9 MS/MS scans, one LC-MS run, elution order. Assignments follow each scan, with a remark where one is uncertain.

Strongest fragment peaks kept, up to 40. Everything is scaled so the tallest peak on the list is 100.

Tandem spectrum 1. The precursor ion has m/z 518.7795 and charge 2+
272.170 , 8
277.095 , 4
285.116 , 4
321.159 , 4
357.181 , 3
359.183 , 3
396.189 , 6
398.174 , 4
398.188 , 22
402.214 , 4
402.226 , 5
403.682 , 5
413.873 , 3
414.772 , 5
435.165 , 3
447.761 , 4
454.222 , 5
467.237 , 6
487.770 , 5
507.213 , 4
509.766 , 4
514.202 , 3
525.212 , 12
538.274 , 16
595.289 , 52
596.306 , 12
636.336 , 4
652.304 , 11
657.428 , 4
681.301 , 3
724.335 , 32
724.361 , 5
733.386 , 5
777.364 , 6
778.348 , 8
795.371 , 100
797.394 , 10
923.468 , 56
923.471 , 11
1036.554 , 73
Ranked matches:
1. LKAEGHEPR (almost certain, 99%)
Ion assignments: y7 at 795.371; precursor at 1036.554; y8 at 923.468; y5 at 595.289; y6 at 724.335; y7^2 at 398.188; y4 at 538.274; y7-NH3 at 778.348; y2 at 272.170; y7-H2O at 777.364; precursor-H2O^2 at 509.766; b6 at 636.336

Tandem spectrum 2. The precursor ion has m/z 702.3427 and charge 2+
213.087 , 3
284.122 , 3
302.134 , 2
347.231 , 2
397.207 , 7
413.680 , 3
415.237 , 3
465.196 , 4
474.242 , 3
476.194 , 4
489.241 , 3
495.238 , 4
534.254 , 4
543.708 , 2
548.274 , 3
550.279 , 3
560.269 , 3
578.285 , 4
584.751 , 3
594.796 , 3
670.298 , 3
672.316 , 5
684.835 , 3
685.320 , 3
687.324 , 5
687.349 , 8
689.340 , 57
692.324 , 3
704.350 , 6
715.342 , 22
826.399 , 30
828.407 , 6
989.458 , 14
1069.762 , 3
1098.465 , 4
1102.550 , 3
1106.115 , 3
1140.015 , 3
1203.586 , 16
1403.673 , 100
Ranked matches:
1. AETIYHPVGTC[Carbamidomethyl]R (highly likely, 90%)
Ion assignments: precursor at 1403.673; y6 at 689.340; y7 at 826.399; b6 at 715.342; y10 at 1203.586; y8 at 989.458; a6 at 687.349; b4-H2O at 397.207; y6-NH3 at 672.316; b5 at 578.285; y8^2 at 495.238; y4-NH3 at 476.194; y9 at 1102.550; b5-H2O at 560.269; b3-H2O at 284.122; b3 at 302.134

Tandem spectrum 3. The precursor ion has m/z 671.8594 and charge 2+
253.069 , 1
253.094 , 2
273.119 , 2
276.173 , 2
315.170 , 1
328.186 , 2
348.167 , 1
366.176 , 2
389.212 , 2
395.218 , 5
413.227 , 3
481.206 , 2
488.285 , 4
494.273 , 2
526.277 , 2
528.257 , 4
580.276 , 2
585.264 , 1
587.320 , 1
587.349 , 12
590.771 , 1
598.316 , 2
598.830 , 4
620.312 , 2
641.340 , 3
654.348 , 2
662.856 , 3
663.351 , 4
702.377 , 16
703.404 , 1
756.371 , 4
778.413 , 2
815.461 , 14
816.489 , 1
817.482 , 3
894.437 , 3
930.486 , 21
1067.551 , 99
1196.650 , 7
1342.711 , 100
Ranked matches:
1. FKHDIDVVVDR (almost certain, 99%)
Ion assignments: precursor at 1342.711; y9 at 1067.551; y8 at 930.486; y6 at 702.377; y7 at 815.461; y5 at 587.349; b3-H2O at 395.218; y4 at 488.285; b4 at 528.257; precursor-NH3^2 at 663.351; b6 at 756.371; b5 at 641.340; precursor-H2O^2 at 662.856; b3 at 413.227; int HDI at 366.176; y10^2 at 598.316; int KHDI at 494.273; int HDID at 481.206; y3 at 389.212; b2 at 276.173; int HD at 253.094; y2-NH3 at 273.119; int IDV at 328.186

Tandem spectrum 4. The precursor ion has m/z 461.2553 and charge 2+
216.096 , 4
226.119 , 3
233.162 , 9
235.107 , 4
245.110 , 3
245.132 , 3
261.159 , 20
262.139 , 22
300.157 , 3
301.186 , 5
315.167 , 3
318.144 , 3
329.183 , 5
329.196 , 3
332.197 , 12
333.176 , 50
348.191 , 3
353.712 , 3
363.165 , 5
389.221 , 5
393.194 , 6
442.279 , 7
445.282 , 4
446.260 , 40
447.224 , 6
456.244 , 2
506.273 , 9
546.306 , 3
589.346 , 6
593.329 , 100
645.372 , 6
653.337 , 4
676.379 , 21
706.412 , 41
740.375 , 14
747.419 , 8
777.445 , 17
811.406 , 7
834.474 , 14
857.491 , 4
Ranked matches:
1. SGAIFIADK (almost certain, 99%)
Ion assignments: y5 at 593.329; y3 at 333.176; y6 at 706.412; y4 at 446.260; y2 at 262.139; int IF at 261.159; y7 at 777.445; y8 at 834.474; int AIF at 332.197; int IF-CO at 233.162; int FIAD at 447.224; b6 at 589.346; b4 at 329.183; y7^2 at 389.221; a4 at 301.186; b3 at 216.096; int AIFI at 445.282; y6^2 at 353.712; int IAD at 300.157; y2-NH3 at 245.110; y3-H2O at 315.167

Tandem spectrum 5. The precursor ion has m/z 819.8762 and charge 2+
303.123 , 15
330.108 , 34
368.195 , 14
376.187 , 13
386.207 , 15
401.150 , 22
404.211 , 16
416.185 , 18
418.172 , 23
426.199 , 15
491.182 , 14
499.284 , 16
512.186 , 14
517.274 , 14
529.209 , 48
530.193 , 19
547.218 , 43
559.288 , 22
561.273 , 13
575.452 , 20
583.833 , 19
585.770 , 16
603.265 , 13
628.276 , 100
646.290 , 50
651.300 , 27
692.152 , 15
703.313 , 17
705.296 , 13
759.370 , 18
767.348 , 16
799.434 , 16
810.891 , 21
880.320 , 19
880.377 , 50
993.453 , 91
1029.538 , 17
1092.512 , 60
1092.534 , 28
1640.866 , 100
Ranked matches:
1. EMSAQVLDNM[Oxidation]DIEK (highly likely, 90%)
Ion assignments: b6-H2O at 628.276; y8 at 993.453; y7 at 880.377; b6 at 646.290; b5-H2O at 529.209; b5 at 547.218; b3-H2O at 330.108; y9 at 1092.534; y5 at 651.300; int MSAQ at 418.172; b4-H2O at 401.150; b5-NH3 at 530.193; b7 at 759.370

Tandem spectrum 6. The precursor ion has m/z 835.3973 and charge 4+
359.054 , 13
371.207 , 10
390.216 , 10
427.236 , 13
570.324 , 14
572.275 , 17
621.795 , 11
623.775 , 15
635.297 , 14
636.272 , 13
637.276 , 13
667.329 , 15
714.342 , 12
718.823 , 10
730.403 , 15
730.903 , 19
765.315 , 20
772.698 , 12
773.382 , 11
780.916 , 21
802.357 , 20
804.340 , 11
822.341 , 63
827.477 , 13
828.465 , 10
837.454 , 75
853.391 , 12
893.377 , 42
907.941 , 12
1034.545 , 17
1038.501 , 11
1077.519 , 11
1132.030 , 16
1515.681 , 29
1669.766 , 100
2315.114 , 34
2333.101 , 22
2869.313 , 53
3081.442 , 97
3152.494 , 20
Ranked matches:
1. WALVTSDGFHGAHAATGHSISASAIAGEGAGM[Oxidation]ER (highly likely, 90%)
Ion assignments: y32 at 3081.442; y8 at 822.341; y30 at 2869.313; y9 at 893.377; b24-H2O at 2315.114; b24 at 2333.101; y7 at 765.315; y33 at 3152.494; y6-CH4SO at 572.275; b19^3 at 635.297; y6 at 636.272; b12^2 at 621.795; b7 at 773.382; b3 at 371.207

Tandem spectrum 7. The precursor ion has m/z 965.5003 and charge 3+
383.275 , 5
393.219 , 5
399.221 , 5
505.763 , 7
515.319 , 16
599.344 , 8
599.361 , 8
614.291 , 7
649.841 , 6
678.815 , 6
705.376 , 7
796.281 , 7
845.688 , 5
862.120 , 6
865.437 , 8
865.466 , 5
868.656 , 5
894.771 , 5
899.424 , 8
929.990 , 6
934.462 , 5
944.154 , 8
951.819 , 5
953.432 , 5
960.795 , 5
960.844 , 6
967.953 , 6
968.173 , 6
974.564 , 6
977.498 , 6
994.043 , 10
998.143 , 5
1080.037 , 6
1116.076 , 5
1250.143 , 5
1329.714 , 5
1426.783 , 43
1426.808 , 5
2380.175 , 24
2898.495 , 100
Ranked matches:
1. LVADTVHEQM[Oxidation]SQLPPTTRPFDPITGK (highly likely, 90%)
Ion assignments: y13 at 1426.783; b21 at 2380.175; y5 at 515.319; b8 at 865.437; b6 at 599.344; b11^2 at 614.291; y13-NH3^2 at 705.376; y19^2 at 1080.037; y12 at 1329.714; b4 at 399.221

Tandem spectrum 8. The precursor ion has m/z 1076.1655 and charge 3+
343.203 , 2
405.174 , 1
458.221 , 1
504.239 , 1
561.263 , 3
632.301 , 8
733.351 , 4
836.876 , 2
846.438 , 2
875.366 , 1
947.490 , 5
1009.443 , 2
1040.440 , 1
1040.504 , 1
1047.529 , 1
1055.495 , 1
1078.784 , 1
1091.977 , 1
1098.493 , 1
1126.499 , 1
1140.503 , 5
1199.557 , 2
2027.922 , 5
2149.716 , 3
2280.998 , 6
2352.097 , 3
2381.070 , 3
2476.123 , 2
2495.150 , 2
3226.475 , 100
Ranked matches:
1. VTAADAWC[Carbamidomethyl]RPAPTGAM[Oxidation]AGGC[Carbamidomethyl]YVTLTAGVDDR (highly likely, 90%)
Ion assignments: precursor at 3226.475; y6 at 632.301; b22^2 at 1140.503; y20 at 2027.922; y9 at 947.490; y7 at 733.351; y5 at 561.263; b23 at 2381.070; y23 at 2352.097; y24-NH3 at 2495.150; b11 at 1199.557; b4 at 343.203; b16^2 at 836.876; y8 at 846.438; b24-H2O at 2476.123; b20^2 at 1009.443; b5 at 458.221; y3 at 405.174; y22^2 at 1098.493; y4 at 504.239; b8 at 875.366

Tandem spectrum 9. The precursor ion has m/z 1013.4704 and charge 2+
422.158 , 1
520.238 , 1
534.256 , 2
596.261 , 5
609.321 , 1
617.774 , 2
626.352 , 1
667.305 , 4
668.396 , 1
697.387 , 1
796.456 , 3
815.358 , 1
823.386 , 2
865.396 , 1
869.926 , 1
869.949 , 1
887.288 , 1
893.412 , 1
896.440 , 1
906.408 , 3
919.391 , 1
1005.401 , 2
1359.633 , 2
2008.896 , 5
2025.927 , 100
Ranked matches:
1. C[Carbamidomethyl]QVHAAPQIDWEAMVDR (about even, 60%)
Ion assignments: precursor at 2025.927; b5 at 596.261; b6 at 667.305; y7 at 906.408; y11 at 1359.633

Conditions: Sample: Caulobacter vibrioides NA1000. The study examines how Caulobacter vibrioides delivers copper to its aa3-type and cbb3-type cytochrome c oxidases, including the roles of the FixI ATPase, the PccA chaperone, CtaG and the outer membrane receptor TccA. Label-free proteomics compared whole-cell proteomes of wild type and Cu-trafficking or oxidase mutants, and of cells grown aerobically or microaerobically in PYE medium. The sample: strain: NA1000; material: whole cells. Protein digestion was performed with trypsin. These spectra were measured on timsTOF Pro.